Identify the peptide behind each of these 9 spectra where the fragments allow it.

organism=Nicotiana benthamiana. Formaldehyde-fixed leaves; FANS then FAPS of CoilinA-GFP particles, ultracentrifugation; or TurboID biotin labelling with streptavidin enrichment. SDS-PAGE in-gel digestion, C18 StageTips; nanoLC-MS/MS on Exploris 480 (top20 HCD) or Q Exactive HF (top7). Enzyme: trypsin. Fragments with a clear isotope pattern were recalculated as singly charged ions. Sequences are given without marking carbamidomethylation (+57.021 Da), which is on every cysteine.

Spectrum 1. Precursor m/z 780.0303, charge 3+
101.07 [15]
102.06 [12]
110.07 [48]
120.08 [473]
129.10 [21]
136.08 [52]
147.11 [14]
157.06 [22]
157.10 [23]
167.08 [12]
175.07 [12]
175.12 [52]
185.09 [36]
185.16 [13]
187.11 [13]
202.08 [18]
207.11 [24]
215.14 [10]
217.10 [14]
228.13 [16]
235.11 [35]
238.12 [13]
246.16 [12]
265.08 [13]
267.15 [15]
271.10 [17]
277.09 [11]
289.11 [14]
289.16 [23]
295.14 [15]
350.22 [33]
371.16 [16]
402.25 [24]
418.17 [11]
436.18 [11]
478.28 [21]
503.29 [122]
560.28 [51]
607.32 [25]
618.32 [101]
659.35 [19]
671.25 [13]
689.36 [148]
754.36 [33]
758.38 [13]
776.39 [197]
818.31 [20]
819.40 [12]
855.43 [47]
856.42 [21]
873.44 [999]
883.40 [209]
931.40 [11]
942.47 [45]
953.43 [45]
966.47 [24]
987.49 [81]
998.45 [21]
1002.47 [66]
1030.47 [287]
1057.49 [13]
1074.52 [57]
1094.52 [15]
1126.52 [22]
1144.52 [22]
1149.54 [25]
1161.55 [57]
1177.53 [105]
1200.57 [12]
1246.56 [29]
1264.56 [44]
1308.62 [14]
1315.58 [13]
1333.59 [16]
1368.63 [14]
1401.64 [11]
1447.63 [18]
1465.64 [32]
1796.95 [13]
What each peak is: 175.12 (y1), 289.16 (y2), 402.25 (y3), 503.29 (y4), 618.32 (y5), 689.36 (y6), 776.39 (y7), 873.44 (y8), 987.49 (y9), 1074.52 (y10), 1161.55 (y11), 1308.62 (y12), 350.22 (b3), 478.28 (b4), 607.32 (b5), 754.36 (b6), 883.40 (b7), 1030.47 (b8), 1177.53 (b9), 1264.56 (b10), 1465.64 (b12), 758.38 (y7-H2O), 855.43 (y8-H2O), 856.42 (y8-NH3), 1057.49 (y10-NH3), 1144.52 (y11-NH3), 819.40 (b7-CH4SO), 966.47 (b8-CH4SO), 1200.57 (b10-CH4SO), 1246.56 (b10-H2O), 1333.59 (b11-H2O), 1401.64 (b12-CH4SO), 1447.63 (b12-H2O), 185.16 (a2), 1002.47 (a8), 1149.54 (a9), 157.06 (internal SS-H2O), 157.10 (internal PS-CO), 167.08 (internal PS-H2O), 175.07 (internal SS), 185.09 (internal PS), 202.08 (internal SN), 207.11 (internal FS-CO), 215.14 (internal TL), 217.10 (internal FS-H2O), 228.13 (internal LN), 235.11 (internal FS), 267.15 (internal FF-CO), 271.10 (internal SSN-H2O), 277.09 (internal Q[Deamidated]M[Oxidation]), 289.11 (internal SSN), 295.14 (internal FF), 371.16 (internal PSAD), 436.18 (internal FSSN), 101.07 (imm Q), 102.06 (imm E), 110.07 (imm H), 120.08 (imm F)
Likeliest peptide: VLHQQ[Deamidated]M[Oxidation]EFFSSNPSADTLNR (95%)
Modified residues: deamidation on Q5 and oxidation on M6; Molecular formula: C100H152N28O35S; Measured neutral mass: 2337.069 Da

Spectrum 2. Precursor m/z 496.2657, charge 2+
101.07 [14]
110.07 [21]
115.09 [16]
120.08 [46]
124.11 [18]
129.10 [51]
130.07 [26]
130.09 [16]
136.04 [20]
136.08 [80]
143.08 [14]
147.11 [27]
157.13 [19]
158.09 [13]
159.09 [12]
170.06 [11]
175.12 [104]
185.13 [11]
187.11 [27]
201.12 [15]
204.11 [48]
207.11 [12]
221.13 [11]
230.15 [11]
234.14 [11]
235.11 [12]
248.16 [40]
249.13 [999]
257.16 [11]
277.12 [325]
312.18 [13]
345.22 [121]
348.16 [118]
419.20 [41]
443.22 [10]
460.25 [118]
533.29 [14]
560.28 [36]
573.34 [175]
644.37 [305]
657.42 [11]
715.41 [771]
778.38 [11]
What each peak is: 175.12 (y1), 345.22 (y3), 460.25 (y4), 573.34 (y5), 644.37 (y6), 715.41 (y7), 277.12 (b2), 348.16 (b3), 419.20 (b4), 158.09 (y1-NH3), 257.16 (y2-NH3), 443.22 (y4-NH3), 136.04 (a1), 249.13 (a2), 115.09 (internal AA-CO), 143.08 (internal AA), 157.13 (internal IA-CO), 185.13 (internal IA)
Likeliest peptide: M[Dioxidation]IAAIDAVR (85%) or none of these (15%)
Modified residues: dioxidation on M1; Molecular formula: C41H74N12O14S; Measured neutral mass: 990.517 Da

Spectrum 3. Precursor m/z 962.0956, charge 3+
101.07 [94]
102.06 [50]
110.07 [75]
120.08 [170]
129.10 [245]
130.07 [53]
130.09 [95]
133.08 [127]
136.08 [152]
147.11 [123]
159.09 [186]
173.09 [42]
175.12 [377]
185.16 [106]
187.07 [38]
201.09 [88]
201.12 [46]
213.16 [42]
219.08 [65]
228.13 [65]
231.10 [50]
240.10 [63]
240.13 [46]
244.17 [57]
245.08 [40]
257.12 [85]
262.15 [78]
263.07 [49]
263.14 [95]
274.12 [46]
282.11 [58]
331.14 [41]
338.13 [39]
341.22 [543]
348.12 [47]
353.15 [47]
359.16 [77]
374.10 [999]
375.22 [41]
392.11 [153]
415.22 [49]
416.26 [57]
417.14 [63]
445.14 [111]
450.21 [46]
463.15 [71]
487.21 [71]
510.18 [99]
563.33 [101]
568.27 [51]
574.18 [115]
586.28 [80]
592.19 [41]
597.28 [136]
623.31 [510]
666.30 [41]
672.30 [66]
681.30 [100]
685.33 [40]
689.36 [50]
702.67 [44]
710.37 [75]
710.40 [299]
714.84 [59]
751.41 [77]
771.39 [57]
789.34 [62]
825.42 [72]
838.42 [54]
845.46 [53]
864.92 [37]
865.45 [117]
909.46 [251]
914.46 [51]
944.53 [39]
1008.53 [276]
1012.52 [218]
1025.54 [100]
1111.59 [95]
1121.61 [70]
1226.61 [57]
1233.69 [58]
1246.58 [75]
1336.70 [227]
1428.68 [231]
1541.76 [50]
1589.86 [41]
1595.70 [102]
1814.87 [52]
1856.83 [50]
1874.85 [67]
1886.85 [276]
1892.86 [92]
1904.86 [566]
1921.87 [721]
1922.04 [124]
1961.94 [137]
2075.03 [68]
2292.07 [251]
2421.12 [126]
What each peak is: 175.12 (y1), 262.15 (y2), 623.31 (y5), 751.41 (y6), 865.45 (y7), 1012.52 (y8), 1111.59 (y9), 1226.61 (y10), 1428.68 (y12), 714.84 (y12++), 1541.76 (y13), 771.39 (y13++), 1814.87 (y15), 1961.94 (y16), 2075.03 (y17), 2292.07 (y19), 2421.12 (y20), 1246.58 (y21++), 245.08 (b2), 392.11 (b3), 463.15 (b4), 592.19 (b5), 374.10 (b3-H2O), 445.14 (b4-H2O), 574.18 (b5-H2O), 102.06 (a1), 331.14 (internal GCL), 348.12 (internal M[Oxidation]AE), 120.08 (imm F), 136.08 (imm Y), 159.09 (imm W)
Likeliest peptide: EDM[Oxidation]AEGCLFSWLSDDVFNKPTYSR isolated at M+1 (99%)
Modified residues: oxidation on M3; Molecular formula: C126H183N31O43S2; Measured neutral mass: 2883.265 Da (M+1 peak)

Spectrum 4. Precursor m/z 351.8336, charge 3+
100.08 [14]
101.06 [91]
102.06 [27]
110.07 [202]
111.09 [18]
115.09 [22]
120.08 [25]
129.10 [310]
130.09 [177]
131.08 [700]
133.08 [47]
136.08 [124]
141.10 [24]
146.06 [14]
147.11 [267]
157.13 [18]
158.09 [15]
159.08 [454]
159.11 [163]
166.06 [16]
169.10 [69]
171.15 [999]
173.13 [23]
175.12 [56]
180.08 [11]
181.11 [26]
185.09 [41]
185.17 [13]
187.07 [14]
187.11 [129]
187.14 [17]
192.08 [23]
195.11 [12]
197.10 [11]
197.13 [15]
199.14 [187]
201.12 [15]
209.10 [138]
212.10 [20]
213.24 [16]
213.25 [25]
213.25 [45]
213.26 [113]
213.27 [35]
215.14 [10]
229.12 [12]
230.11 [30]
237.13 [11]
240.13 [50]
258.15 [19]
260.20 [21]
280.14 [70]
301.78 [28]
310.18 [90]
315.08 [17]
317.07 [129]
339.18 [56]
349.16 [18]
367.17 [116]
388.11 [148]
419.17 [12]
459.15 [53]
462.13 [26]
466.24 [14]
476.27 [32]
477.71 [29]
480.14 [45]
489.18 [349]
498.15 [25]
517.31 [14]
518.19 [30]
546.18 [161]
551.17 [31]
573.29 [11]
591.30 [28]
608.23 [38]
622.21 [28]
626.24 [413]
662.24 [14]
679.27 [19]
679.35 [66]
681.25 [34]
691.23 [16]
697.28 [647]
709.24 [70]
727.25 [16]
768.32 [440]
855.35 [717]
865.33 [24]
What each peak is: 147.11 (y1), 260.20 (y2), 768.32 (y6), 855.35 (y7), 477.71 (y8++), 199.14 (b2), 129.10 (y1-H2O), 130.09 (y1-NH3), 419.17 (y7-H2O++), 171.15 (a2)
Likeliest peptide: VVSSRDPLK with an iron(III) ion in place of three protons (+52.911 Da) (unlocalised) (90%)
Measured neutral mass: 1052.479 Da

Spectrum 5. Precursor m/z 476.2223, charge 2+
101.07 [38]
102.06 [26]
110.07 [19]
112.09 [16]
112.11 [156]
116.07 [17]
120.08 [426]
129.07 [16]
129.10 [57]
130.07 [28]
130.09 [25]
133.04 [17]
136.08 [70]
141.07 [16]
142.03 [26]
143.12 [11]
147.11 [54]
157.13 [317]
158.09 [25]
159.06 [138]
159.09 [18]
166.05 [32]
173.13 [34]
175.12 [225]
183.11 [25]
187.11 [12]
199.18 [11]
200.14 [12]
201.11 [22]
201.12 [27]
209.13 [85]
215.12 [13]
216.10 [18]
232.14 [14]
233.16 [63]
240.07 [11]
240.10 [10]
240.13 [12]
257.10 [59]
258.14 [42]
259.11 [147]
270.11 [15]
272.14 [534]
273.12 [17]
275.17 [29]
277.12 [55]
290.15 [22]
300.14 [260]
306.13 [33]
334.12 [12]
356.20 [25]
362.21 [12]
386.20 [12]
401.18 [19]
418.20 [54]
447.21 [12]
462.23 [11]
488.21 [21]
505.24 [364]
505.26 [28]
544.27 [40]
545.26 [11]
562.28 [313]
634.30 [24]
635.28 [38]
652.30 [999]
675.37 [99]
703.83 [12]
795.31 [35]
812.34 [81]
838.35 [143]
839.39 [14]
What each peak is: 175.12 (y1), 290.15 (y2), 418.20 (y3), 505.24 (y4), 652.30 (y5), 812.34 (y6), 300.14 (b2), 447.21 (b3), 158.09 (y1-NH3), 273.12 (y2-NH3), 401.18 (y3-NH3), 488.21 (y4-NH3), 634.30 (y5-H2O), 635.28 (y5-NH3), 795.31 (y6-NH3), 112.11 (a1), 272.14 (a2), 216.10 (internal SQ), 101.07 (imm Q), 112.09 (imm R-NH3), 120.08 (imm F), 133.04 (imm C(cam))
Likeliest peptide: [Delta:H(2)C(2)]-LCFSQDR (90%)
Modified residues: an acetaldehyde adduct on the N-terminus; Measured neutral mass: 950.430 Da

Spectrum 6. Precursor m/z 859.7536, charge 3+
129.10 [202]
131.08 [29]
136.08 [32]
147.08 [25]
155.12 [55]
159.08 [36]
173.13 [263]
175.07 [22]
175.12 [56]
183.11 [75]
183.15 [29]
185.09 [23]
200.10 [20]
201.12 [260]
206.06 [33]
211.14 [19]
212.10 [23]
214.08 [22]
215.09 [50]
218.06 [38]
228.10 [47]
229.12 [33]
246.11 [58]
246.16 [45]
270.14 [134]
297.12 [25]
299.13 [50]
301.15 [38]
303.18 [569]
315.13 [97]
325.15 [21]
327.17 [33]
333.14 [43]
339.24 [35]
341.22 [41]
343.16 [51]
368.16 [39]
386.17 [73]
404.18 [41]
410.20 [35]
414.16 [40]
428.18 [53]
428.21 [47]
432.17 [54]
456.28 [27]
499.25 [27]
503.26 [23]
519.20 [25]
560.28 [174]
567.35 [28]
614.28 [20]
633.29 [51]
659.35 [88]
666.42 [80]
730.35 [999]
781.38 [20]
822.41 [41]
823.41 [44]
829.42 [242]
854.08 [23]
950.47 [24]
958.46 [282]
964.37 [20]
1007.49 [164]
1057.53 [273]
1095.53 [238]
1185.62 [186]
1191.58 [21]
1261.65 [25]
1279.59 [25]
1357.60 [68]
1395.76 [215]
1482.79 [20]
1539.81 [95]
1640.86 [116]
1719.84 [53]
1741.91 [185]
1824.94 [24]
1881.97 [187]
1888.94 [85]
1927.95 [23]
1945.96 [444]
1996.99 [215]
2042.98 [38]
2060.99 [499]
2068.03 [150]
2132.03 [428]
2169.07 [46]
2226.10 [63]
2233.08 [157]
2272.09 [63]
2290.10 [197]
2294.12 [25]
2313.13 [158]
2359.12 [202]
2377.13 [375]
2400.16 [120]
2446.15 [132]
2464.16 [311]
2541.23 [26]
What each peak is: 175.12 (y1), 303.18 (y2), 633.29 (y5), 730.35 (y6), 829.42 (y7), 958.46 (y8), 1057.53 (y9), 1185.62 (y10), 1395.76 (y12), 1482.79 (y13), 1539.81 (y14), 1640.86 (y15), 1741.91 (y16), 1888.94 (y17), 1945.96 (y18), 2060.99 (y19), 2132.03 (y20), 2233.08 (y21), 2290.10 (y22), 2377.13 (y23), 2464.16 (y24), 201.12 (b2), 1824.94 (y17-CH4SO), 1881.97 (y18-CH4SO), 1996.99 (y19-CH4SO), 2042.98 (y19-H2O), 2068.03 (y20-CH4SO), 2169.07 (y21-CH4SO), 2226.10 (y22-CH4SO), 2272.09 (y22-H2O), 2313.13 (y23-CH4SO), 2359.12 (y23-H2O), 2400.16 (y24-CH4SO), 2446.15 (y24-H2O), 183.11 (b2-H2O), 270.14 (b3-H2O), 327.17 (b4-H2O), 428.21 (b5-H2O), 499.25 (b6-H2O), 614.28 (b7-H2O), 173.13 (a2), 854.08 (p-NH3+++), 131.08 (internal GT-CO), 147.08 (internal SS-CO), 159.08 (internal GT), 175.07 (internal SS), 183.15 (internal PI-CO), 185.09 (internal SP), 211.14 (internal PI), 212.10 (internal PN), 228.10 (internal SGT-H2O), 229.12 (internal VE), 246.11 (internal SGT), 333.14 (internal SSGT), 339.24 (internal PIK), 343.16 (internal TGSP), 428.18 (internal PNTD), 456.28 (internal KVEV), 567.35 (internal PIKVE), 666.42 (internal PIKVEV)
Likeliest peptide: ISSGTADGM[Oxidation]TTGSPIKVEVPNTDQR (75%) or none of these (25%)
Measured neutral mass: 2576.239 Da

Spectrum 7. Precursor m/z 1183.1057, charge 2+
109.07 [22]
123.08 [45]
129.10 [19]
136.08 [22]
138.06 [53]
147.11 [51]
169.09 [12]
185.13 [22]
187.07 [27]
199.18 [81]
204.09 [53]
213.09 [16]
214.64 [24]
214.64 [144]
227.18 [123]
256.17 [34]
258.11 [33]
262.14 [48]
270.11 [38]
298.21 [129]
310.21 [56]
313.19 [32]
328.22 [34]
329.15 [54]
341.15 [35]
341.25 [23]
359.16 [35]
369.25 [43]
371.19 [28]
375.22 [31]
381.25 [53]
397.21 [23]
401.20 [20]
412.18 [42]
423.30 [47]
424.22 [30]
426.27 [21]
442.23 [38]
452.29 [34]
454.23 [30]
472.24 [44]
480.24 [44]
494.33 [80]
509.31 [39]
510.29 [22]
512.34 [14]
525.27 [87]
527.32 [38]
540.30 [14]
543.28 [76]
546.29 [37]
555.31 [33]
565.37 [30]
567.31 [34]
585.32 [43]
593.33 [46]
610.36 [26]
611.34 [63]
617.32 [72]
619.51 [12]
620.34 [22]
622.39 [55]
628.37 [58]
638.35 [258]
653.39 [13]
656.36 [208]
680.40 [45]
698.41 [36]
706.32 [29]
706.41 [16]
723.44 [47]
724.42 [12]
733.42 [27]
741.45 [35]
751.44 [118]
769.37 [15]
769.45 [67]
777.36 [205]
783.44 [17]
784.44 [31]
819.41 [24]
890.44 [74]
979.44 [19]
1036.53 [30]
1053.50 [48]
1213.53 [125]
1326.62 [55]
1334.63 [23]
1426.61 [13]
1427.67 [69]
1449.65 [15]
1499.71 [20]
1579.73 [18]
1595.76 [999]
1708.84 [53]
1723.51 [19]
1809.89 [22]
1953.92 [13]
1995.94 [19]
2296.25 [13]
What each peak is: 147.11 (y1), 262.14 (y2), 375.22 (y3), 546.29 (y5), 617.32 (y6), 777.36 (y7), 890.44 (y8), 1053.50 (y9), 1213.53 (y10), 1326.62 (y11), 1427.67 (y12), 1595.76 (y14), 1708.84 (y15), 1809.89 (y16), 1995.94 (y18), 227.18 (b2), 298.21 (b3), 369.25 (b4), 426.27 (b5), 555.31 (b6), 656.36 (b7), 769.45 (b8), 129.10 (y1-H2O), 472.24 (y4-NH3), 638.35 (b7-H2O), 751.44 (b8-H2O), 199.18 (a2), 341.25 (a4), 527.32 (a6), 628.37 (a7), 741.45 (a8), 185.13 (internal LA), 187.07 (internal GE), 256.17 (internal LAA), 258.11 (internal AGE), 313.19 (internal LAAG), 329.15 (internal AAGE), 359.16 (internal AGET), 401.20 (internal GETL), 706.32 (internal PATLCY), 136.08 (imm Y)
Likeliest peptide: LLAAGETLPATLCYICAGNIDK isolated at M+1 (99%)
Modified residues: only the fixed ones; Molecular formula: C103H170N26O33S2; Measured neutral mass: 2364.197 Da (M+1 peak)

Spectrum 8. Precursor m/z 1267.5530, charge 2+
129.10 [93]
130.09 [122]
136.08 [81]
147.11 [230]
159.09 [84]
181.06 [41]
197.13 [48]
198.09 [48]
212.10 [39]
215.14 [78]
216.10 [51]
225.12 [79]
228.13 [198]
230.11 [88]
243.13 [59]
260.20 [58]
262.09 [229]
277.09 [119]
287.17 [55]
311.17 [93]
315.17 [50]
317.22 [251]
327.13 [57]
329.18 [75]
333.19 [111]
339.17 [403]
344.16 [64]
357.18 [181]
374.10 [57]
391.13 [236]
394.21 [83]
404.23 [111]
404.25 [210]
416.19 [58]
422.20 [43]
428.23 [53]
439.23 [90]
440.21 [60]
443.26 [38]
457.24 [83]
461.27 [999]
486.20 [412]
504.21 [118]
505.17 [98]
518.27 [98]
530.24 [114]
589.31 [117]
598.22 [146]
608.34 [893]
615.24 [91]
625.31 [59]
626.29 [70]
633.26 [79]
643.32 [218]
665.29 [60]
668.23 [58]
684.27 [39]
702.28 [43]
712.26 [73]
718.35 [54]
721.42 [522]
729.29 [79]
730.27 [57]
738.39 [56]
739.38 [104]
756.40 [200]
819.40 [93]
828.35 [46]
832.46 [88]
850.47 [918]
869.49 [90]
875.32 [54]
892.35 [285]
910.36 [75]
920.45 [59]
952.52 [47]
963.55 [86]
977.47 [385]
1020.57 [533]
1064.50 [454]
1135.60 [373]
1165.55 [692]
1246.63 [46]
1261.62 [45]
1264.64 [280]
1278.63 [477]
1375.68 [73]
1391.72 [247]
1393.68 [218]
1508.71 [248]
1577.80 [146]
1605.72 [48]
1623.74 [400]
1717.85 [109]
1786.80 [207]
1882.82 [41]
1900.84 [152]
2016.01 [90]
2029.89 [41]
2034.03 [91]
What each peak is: 147.11 (y1), 260.20 (y2), 317.22 (y3), 404.25 (y4), 461.27 (y5), 608.34 (y6), 721.42 (y7), 850.47 (y8), 963.55 (y9), 1020.57 (y10), 1135.60 (y11), 1264.64 (y12), 1393.68 (y13), 1508.71 (y14), 1623.74 (y15), 1786.80 (y16), 1900.84 (y17), 2029.89 (y18), 243.13 (b2), 357.18 (b3), 504.21 (b4), 633.26 (b5), 910.36 (b7), 129.10 (y1-H2O), 130.09 (y1-NH3), 443.26 (y5-H2O), 832.46 (y8-H2O), 1246.63 (y12-H2O), 1375.68 (y13-H2O), 1605.72 (y15-H2O), 225.12 (b2-H2O), 339.17 (b3-H2O), 440.21 (b4-CH4SO), 486.20 (b4-H2O), 615.24 (b5-H2O), 729.29 (b6-H2O), 730.27 (b6-NH3), 892.35 (b7-H2O), 215.14 (a2), 329.18 (a3), 228.13 (internal LN), 262.09 (internal NM[Oxidation]), 277.09 (internal M[Oxidation]E), 315.17 (internal GSGL), 391.13 (internal NM[Oxidation]E), 505.17 (internal NM[Oxidation]EN), 136.08 (imm Y)
Likeliest peptide: ELNM[Oxidation]ENYDDEEDGIELFGSGLK isolated at M+1 (99%)
Modified residues: oxidation on M4; Molecular formula: C107H161N25O44S; Measured neutral mass: 2533.091 Da (M+1 peak)

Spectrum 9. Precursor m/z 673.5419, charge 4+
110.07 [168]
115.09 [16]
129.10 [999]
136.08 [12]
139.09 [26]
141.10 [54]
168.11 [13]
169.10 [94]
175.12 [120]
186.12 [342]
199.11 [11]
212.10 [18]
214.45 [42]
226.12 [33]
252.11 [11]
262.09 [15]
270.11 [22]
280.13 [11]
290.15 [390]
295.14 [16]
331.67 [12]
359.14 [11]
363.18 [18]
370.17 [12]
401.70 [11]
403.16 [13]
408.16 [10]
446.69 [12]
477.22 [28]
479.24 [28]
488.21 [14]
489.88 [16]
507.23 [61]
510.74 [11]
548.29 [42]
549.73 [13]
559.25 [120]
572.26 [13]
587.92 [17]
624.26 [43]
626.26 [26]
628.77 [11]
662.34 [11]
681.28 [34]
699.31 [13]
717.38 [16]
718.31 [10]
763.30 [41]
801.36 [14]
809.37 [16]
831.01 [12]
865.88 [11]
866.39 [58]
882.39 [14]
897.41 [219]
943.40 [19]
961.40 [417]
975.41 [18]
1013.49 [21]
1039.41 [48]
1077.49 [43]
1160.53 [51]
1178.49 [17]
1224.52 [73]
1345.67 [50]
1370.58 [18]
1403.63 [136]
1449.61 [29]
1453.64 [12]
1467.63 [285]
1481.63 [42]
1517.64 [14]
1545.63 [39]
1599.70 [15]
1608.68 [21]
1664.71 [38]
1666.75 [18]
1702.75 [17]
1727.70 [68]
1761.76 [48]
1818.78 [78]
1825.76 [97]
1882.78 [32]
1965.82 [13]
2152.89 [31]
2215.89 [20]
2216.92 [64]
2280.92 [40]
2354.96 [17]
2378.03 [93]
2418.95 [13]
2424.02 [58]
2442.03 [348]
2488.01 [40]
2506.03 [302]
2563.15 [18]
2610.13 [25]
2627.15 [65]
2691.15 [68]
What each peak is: 175.12 (y1), 290.15 (y2), 559.25 (y5), 280.13 (y5++), 763.30 (y7), 961.40 (y9), 549.73 (y10++), 628.77 (y12++), 1370.58 (y13), 1467.63 (y14), 489.88 (y14+++), 2280.92 (y22), 2506.03 (y24), 186.12 (b2), 548.29 (b5), 662.34 (b6), 331.67 (b6++), 882.39 (b8), 1224.52 (b12), 718.31 (b14++), 865.88 (b17++), 699.31 (y7-CH4SO), 897.41 (y9-CH4SO), 943.40 (y9-H2O), 1403.63 (y14-CH4SO), 1449.61 (y14-H2O), 1965.82 (y20-CH4SO), 2216.92 (y22-CH4SO), 2442.03 (y24-CH4SO), 2488.01 (y24-H2O), 168.11 (b2-H2O), 169.10 (b2-NH3), 2691.15 (p), 199.11 (internal PT), 212.10 (internal PN), 226.12 (internal PQ), 252.11 (internal HN), 270.11 (internal PGD), 359.14 (internal GM[Oxidation]PG), 363.18 (internal PQH), 370.17 (internal PNTG), 403.16 (internal PTGM[Oxidation]), 477.22 (internal PQHN), 507.23 (internal PNTGH), 110.07 (imm H)
Likeliest peptide: GKPQHNM[Dioxidation]GPGGMPNTGHPTGM[Oxidation]PGDDR (85%) or none of these (15%)
Modified residues: dioxidation on M7 and oxidation on M21; Molecular formula: C107H167N37O39S3; Measured neutral mass: 2690.138 Da